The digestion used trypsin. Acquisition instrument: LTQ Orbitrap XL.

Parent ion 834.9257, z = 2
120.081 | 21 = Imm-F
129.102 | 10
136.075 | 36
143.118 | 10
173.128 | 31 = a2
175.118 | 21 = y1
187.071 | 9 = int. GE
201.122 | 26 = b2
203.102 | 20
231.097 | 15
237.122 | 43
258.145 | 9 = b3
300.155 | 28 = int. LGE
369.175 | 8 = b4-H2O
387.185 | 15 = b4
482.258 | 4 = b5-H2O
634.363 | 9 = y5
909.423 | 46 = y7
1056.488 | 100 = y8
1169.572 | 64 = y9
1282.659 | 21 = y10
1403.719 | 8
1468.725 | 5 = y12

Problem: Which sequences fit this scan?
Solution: SLGELLFC[Carbamidomethyl]DQAFIR
Probability: 99%
Alternatives: n/a

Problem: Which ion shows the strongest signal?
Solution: The ion y8 accounts for m/z 1056.488: the last 8 residues (FCDQAFIR), charge 1+.

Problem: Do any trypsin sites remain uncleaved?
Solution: No missed sites.